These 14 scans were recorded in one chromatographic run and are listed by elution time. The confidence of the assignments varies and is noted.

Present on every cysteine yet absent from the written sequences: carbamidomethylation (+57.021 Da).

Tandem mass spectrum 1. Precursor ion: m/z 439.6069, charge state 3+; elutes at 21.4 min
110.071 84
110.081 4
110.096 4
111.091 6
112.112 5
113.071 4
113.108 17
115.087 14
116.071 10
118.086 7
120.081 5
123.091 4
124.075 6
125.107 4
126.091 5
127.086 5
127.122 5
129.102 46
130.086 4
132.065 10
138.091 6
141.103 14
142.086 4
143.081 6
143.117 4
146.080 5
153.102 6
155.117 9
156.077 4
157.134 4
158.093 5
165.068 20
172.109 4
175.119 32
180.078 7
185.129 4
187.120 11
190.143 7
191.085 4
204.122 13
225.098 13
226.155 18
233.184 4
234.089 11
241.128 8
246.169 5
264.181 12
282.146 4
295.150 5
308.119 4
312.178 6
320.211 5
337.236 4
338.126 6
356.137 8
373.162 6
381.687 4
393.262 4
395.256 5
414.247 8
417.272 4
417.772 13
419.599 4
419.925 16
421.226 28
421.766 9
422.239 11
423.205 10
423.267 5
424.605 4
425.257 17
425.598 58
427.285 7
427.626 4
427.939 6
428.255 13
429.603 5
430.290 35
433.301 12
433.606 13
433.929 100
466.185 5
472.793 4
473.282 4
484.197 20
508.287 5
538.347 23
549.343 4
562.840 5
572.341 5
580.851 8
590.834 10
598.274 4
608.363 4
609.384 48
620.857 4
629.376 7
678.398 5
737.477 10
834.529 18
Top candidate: no reliable match
Some peaks fit a peptide that may have been co-isolated: HSMQPKALIHR (3+), giving 175.119: y1, 225.098: b2, 312.178: y2, 356.137: b3, 484.197: b4, 538.347: y4, 609.384: y5, 737.477: y6, 834.529: y7

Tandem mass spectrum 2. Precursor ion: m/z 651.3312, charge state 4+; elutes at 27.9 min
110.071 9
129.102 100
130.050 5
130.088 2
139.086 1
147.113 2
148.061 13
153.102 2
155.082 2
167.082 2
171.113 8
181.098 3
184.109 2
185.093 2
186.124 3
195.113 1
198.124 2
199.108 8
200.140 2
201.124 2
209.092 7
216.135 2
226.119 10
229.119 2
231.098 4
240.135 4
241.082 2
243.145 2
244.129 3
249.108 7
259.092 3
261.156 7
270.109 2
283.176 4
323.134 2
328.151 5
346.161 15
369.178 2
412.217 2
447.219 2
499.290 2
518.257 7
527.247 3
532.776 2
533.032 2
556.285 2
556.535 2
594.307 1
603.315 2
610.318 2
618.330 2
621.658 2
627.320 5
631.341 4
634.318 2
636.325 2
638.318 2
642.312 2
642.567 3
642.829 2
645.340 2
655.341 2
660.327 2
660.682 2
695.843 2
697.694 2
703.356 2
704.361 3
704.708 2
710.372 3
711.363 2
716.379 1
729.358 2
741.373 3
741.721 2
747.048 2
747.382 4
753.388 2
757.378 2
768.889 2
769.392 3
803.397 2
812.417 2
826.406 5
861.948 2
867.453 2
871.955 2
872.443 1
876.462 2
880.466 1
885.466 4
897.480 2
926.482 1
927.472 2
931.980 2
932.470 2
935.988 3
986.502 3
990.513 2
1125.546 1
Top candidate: EEKPSVSKEEKPSVSKVEMQPTE, 90%
Bonds covered: 8 of 22 | From protein: Band 4.1-like protein 2 (EPB41L2, O43491) | Location: 145-167
Ion assignments: 148.061: y1, 249.108: y2, 346.161: y3, 259.092: b2, 757.378: b7, 885.466: b8, 636.325: b11²⁺, 710.372: b19³⁺, 130.050: y1-H2O, 328.151: y3-H2O, 241.082: b2-H2O, 369.178: b3-H2O, 185.093: b3-H2O²⁺, 867.453: b8-H2O, 1125.546: b10-H2O, 627.320: b11-H2O²⁺, 769.392: b14-NH3²⁺, 812.417: b15-H2O²⁺, 876.462: b16-H2O²⁺, 926.482: b17-NH3²⁺, 990.513: b18-H2O²⁺, 231.098: a2, 499.290: PSVSK internal

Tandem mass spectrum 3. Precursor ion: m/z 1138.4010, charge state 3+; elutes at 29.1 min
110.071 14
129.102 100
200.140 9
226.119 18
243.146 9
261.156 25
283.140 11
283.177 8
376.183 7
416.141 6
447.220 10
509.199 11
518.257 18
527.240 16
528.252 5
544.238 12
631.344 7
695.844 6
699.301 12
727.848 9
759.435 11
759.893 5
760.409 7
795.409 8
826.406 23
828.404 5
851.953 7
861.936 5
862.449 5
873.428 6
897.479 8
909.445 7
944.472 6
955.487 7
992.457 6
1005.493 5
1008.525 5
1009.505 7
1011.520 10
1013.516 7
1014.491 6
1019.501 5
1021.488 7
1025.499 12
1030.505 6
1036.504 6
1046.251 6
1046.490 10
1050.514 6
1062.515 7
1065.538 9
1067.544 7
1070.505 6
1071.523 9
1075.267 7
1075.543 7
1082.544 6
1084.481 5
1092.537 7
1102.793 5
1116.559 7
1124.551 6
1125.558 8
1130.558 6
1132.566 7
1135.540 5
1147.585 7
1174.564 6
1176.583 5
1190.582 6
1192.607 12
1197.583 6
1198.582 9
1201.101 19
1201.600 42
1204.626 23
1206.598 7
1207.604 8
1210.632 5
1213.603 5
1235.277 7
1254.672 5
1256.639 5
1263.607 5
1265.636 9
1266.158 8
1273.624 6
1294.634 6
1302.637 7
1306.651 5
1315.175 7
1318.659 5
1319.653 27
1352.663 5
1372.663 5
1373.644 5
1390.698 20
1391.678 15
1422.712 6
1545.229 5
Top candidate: unknown

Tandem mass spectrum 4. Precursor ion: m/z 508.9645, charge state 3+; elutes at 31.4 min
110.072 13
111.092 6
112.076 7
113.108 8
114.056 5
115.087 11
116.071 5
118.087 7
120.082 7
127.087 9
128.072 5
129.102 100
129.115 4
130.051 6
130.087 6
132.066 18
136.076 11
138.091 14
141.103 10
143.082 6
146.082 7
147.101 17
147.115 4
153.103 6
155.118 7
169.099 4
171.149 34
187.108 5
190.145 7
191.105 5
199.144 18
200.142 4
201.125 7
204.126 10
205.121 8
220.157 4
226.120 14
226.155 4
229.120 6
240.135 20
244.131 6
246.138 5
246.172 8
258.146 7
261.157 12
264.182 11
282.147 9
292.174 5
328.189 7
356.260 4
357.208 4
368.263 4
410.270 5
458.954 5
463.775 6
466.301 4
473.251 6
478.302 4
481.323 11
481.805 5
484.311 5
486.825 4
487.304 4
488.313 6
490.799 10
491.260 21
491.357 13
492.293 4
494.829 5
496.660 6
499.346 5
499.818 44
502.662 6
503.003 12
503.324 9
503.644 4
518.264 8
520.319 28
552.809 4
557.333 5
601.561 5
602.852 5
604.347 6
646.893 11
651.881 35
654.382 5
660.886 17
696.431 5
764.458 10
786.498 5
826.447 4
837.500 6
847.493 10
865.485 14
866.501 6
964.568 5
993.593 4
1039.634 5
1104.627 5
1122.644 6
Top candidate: VVEKTAAARLPPSVS, 90%
Bonds covered: 6 of 14 | From protein: Multivesicular body subunit 12A (MVB12A, Q96EY5) | Location: 259-273
Ion assignments: 205.121: y2, 199.144: b2, 328.189: b3, 557.333: b5, 463.775: b9²⁺, 1039.634: b10, 520.319: b10²⁺, 660.886: b13²⁺, 187.108: y2-H2O, 651.881: b13-H2O²⁺, 171.149: a2, 129.115: immonium R

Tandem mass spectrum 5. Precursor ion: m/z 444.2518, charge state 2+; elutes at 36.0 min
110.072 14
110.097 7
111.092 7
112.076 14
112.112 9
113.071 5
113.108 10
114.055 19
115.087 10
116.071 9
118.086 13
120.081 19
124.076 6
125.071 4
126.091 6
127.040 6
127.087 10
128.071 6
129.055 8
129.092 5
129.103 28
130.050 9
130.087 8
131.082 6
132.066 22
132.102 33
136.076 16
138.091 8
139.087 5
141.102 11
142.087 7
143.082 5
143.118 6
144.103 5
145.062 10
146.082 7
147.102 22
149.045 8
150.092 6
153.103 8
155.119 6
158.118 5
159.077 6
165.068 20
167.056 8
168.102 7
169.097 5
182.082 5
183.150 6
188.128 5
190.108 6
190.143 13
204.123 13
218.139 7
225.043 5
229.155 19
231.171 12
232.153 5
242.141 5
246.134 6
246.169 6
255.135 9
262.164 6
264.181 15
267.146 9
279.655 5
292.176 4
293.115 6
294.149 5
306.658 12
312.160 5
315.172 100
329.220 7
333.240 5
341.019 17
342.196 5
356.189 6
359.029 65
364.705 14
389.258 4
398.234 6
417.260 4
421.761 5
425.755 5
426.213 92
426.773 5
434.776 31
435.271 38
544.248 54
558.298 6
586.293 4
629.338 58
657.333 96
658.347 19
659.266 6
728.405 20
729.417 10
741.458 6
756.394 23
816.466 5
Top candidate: ASDRNIVL, 55%
Ion assignments: 132.102: y1, 231.171: y2, 729.417: y6, 816.466: y7, 159.077: b2, 544.248: b5, 657.333: b6, 756.394: b7, 131.082: a2, 629.338: a6, 728.405: a7

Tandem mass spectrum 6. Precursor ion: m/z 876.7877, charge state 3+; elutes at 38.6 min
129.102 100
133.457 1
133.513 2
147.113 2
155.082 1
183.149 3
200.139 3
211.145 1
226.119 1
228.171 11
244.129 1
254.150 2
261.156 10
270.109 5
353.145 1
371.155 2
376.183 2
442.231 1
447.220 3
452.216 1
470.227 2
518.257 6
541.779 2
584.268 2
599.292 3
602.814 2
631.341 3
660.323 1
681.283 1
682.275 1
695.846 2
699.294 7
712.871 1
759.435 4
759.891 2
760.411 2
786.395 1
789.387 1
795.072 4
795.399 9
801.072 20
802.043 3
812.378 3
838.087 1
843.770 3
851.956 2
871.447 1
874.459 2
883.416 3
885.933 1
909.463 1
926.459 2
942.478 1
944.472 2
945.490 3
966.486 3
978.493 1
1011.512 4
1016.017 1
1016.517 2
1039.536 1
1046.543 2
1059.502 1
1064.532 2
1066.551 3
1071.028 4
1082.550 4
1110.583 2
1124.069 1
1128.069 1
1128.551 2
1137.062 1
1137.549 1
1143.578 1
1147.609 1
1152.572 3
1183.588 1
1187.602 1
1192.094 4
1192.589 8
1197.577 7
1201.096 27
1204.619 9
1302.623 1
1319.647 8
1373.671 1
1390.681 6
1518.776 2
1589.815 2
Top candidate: NIQDLLRDAAERFKGWMSVPGPQ, 35%
Ion assignments: 244.129: y2, 1518.776: y13, 759.891: y13²⁺, 1589.815: y14, 795.399: y14²⁺, 966.486: y17²⁺, 1137.062: y20²⁺, 1201.096: y21²⁺, 801.072: y21³⁺, 1039.536: b9, 1110.583: b10, 1066.551: b18²⁺, 226.119: y2-H2O, 883.416: y8-H2O, 786.395: y14-H2O²⁺, 1128.069: y20-H2O²⁺, 1128.551: y20-NH3²⁺, 1192.094: y21-H2O²⁺, 1192.589: y21-NH3²⁺, 200.139: a2, 254.150: VPG internal

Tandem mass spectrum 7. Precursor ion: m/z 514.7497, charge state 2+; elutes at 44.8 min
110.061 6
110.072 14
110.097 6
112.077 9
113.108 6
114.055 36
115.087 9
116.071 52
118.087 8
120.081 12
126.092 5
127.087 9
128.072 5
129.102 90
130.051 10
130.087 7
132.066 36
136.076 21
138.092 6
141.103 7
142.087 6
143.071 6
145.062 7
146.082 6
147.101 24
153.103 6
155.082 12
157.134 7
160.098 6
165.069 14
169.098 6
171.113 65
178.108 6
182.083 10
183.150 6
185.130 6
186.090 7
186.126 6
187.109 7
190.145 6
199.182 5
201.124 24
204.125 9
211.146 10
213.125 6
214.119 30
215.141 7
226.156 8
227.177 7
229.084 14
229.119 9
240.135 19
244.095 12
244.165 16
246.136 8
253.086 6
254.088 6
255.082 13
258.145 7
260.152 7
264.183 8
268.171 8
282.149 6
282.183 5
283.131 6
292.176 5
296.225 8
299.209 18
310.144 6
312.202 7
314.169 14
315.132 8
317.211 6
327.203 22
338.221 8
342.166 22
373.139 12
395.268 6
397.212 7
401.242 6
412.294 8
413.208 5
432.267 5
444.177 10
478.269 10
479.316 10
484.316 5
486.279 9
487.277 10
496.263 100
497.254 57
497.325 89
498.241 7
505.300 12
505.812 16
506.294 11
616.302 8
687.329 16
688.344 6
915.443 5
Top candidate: (ac)-ADLANEEKP, 85%
Bonds covered: 6 of 8 | From protein: Ran-binding protein 3 (RANBP3, Q9H6Z4) | Location: 2-10
Ion assignments: 116.071: y1, 244.165: y2, 616.302: y5, 687.329: y6, 915.443: y8, 114.055: b1, 229.084: b2, 342.166: b3, 413.208: b4, 226.156: y2-H2O, 314.169: a3

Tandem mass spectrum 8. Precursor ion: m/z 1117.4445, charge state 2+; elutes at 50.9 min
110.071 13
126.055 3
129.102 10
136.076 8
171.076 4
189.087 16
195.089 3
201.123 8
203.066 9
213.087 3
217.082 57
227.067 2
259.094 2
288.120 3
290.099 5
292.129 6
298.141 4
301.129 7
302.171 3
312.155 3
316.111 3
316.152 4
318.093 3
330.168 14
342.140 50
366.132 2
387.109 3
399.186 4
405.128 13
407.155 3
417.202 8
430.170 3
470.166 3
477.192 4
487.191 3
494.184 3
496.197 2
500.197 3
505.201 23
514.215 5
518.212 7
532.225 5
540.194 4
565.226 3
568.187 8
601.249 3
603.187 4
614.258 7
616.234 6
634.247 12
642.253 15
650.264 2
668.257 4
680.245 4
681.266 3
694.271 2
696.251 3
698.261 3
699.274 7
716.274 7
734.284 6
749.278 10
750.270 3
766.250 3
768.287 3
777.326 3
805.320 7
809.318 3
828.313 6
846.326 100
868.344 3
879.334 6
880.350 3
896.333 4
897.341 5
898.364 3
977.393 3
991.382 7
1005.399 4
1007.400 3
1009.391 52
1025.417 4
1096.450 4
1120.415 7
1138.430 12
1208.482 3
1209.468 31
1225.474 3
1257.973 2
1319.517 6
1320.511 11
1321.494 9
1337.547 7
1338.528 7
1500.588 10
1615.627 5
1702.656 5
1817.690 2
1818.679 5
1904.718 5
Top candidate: SEISDSDYQAEYPDEYHGE, 99%
Bonds covered: 15 of 18 | From protein: Calponin-3 (CNN3, Q15417) | Location: 293-311
Ion assignments: 342.140: y3, 505.201: y4, 634.247: y5, 749.278: y6, 846.326: y7, 1009.391: y8, 1138.430: y9, 1209.468: y10, 1337.547: y11, 1500.588: y12, 1615.627: y13, 1702.656: y14, 1817.690: y15, 1904.718: y16, 217.082: b2, 330.168: b3, 417.202: b4, 532.225: b5, 734.284: b7, 897.341: b8, 1025.417: b9, 1096.450: b10, 1225.474: b11, 487.191: y4-H2O, 616.234: y5-H2O, 828.313: y7-H2O, 991.382: y8-H2O, 1120.415: y9-H2O, 1319.517: y11-H2O, 1320.511: y11-NH3, 312.155: b3-H2O, 399.186: b4-H2O, 514.215: b5-H2O, 601.249: b6-H2O, 716.274: b7-H2O, 879.334: b8-H2O, 1007.400: b9-H2O, 1208.482: b11-NH3, 189.087: a2, 302.171: a3, 195.089: HG internal, 201.123: IS internal, 203.066: SD internal, 213.087: PD internal, 290.099: SDS internal, 292.129: YQ internal, 298.141: ISD-H2O internal, 301.129: YH internal, 316.152: ISD internal, 318.093: DSD internal, 366.132: SDY internal, 405.128: SDSD internal, 407.155: DYQ internal, 430.170: EYH internal, 494.184: SDYQ internal, 642.253: PDEYH internal, 699.274: PDEYHG internal, 110.071: immonium H, 136.076: immonium Y, 1818.679: y15 M+1

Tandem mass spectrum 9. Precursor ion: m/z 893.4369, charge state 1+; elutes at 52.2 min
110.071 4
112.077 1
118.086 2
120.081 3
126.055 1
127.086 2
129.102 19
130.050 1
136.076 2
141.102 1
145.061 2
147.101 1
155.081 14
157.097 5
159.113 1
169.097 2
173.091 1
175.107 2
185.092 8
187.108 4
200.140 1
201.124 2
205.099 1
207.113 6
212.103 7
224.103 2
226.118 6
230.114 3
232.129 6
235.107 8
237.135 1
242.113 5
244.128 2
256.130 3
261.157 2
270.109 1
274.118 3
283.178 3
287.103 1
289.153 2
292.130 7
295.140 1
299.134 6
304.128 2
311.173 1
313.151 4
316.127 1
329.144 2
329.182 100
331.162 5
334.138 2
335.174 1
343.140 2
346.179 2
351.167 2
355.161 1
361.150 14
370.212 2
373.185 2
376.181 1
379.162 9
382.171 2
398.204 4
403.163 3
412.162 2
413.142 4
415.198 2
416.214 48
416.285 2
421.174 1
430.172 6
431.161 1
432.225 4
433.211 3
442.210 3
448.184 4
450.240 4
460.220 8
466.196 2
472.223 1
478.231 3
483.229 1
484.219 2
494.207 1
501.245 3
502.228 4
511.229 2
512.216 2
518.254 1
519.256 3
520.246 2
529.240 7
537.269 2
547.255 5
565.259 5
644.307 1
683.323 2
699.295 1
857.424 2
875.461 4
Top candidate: SFGSVSPGGV, 99%
Bonds covered: 8 of 9 | From protein: Band 4.1-like protein 3 (EPB41L3, Q9Y2J2) | Location: 957-966
Ion assignments: 118.086: y1, 175.107: y2, 232.129: y3, 329.182: y4, 416.214: y5, 235.107: b2, 292.130: b3, 379.162: b4, 478.231: b5, 565.259: b6, 157.097: y2-H2O, 311.173: y4-H2O, 398.204: y5-H2O, 460.220: b5-H2O, 547.255: b6-H2O, 644.307: b7-H2O, 207.113: a2, 351.167: a4, 537.269: a6, 127.086: PG-CO internal, 145.061: GS internal, 155.081: PG internal, 159.113: SV-CO internal, 169.097: SV-H2O internal, 185.092: SP internal, 187.108: SV internal, 205.099: FG internal, 212.103: PGG internal, 224.103: SPG-H2O internal, 226.118: GSV-H2O internal, 242.113: SPG internal, 244.128: GSV internal, 299.134: SPGG internal, 331.162: GSVS internal, 120.081: immonium F

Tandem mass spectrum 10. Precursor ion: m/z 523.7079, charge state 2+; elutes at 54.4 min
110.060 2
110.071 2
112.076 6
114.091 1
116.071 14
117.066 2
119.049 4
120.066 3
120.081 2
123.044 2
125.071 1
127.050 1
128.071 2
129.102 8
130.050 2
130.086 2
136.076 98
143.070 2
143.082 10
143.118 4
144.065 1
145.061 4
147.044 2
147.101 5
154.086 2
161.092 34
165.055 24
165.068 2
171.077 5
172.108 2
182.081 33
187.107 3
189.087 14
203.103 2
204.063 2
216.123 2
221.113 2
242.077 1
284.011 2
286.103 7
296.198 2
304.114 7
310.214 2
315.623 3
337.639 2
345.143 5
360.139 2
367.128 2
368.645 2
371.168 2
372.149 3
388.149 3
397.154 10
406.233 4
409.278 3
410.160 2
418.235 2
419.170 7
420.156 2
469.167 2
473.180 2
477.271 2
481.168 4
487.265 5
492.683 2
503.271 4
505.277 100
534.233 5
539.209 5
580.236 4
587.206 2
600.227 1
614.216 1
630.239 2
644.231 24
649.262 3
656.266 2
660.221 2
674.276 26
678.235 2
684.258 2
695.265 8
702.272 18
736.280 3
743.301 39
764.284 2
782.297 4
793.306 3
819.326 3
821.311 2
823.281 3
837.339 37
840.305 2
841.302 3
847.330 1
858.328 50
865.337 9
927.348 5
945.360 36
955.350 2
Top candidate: not identified

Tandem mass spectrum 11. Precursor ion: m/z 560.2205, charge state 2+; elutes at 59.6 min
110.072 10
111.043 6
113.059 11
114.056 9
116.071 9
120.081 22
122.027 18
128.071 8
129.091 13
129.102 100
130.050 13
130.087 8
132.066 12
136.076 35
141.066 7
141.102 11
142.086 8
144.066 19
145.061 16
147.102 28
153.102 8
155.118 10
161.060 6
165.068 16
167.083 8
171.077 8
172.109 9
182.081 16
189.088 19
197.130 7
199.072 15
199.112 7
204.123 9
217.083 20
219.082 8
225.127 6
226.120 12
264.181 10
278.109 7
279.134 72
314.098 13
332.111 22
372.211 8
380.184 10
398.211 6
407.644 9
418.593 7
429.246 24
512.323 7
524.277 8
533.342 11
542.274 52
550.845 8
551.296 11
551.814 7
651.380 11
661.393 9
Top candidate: DTDMYNTPY, 85%
Bonds covered: 5 of 8 | From protein: Sorbin and SH3 domain-containing protein 2 (SORBS2, O94875) | Location: 114-122
Ion assignments: 182.081: y1, 279.134: y2, 380.184: y3, 217.083: b2, 332.111: b3, 199.072: b2-H2O, 314.098: b3-H2O, 189.088: a2, 136.076: immonium Y

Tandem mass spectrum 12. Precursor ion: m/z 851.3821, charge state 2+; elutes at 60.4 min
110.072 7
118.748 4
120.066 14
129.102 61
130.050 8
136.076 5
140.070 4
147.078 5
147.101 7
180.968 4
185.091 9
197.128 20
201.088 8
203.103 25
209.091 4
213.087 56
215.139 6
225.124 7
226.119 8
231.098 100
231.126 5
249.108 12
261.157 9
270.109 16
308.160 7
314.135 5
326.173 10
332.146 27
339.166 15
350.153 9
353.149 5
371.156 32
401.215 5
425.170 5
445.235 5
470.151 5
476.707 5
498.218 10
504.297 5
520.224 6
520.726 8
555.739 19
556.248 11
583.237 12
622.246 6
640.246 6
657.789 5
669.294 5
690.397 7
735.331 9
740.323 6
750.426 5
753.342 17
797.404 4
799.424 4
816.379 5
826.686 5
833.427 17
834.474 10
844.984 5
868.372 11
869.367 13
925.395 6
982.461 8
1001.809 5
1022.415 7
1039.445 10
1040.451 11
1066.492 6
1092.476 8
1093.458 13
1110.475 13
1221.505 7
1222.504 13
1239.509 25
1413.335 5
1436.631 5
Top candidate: TGPDPDGLDGNAELTET, 99%
Bonds covered: 12 of 16 | From protein: Fibroblast growth factor-binding protein 3 (FGFBP3, Q8TAT2) | Location: 223-239
Ion assignments: 120.066: y1, 249.108: y2, 350.153: y3, 371.156: b4, 583.237: b6, 640.246: b7, 753.342: b8, 868.372: b9, 925.395: b10, 1039.445: b11, 1110.475: b12, 1239.509: b13, 231.098: y2-H2O, 332.146: y3-H2O, 445.235: y4-H2O, 816.379: y8-H2O, 353.149: b4-H2O, 622.246: b7-H2O, 735.331: b8-H2O, 1022.415: b11-NH3, 1092.476: b12-H2O, 1093.458: b12-NH3, 1221.505: b13-H2O, 1222.504: b13-NH3, 1436.631: b15-NH3, 185.091: PD-CO internal, 197.128: LT-H2O internal, 201.088: AE internal, 213.087: PD internal, 215.139: LT internal, 270.109: GPD internal, 425.170: PDPD internal, 498.218: PDGLD internal, 1040.451: b11 M+1

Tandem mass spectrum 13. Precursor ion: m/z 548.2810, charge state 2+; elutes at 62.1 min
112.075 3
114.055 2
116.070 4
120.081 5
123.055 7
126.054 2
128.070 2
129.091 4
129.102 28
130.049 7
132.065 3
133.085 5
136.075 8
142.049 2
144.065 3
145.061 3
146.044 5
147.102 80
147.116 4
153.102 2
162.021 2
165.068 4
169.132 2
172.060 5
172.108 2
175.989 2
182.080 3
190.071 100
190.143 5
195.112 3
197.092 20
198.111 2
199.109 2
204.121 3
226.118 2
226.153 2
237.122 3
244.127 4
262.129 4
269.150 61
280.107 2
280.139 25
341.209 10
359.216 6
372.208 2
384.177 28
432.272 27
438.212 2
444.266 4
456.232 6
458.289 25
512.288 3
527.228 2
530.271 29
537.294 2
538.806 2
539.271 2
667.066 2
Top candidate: unidentified

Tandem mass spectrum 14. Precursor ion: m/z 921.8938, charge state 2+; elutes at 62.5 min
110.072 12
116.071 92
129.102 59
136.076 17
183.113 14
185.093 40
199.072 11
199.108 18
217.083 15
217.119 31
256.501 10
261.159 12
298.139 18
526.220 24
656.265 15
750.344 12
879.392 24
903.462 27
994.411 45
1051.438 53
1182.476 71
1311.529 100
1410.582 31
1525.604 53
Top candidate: DSIRDYEDGMEVDTTP, 99%
Bonds covered: 10 of 15 | From protein: Methylosome subunit pICln (CLNS1A, P54105) | Location: 209-224
Ion assignments: 116.071: y1, 217.119: y2, 750.344: b6, 879.392: b7, 994.411: b8, 1051.438: b9, 526.220: b9²⁺, 1182.476: b10, 1311.529: b11, 656.265: b11²⁺, 1410.582: b12, 1525.604: b13, 199.108: y2-H2O, 298.139: b3-H2O, 199.072: DT-H2O internal, 217.083: DT internal, 136.076: immonium Y

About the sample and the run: Sample: Homo sapiens. These are peptides measured without any protease digest. The instrument in this experiment was Orbitrap Exploris 480; ions were fragmented by HCD.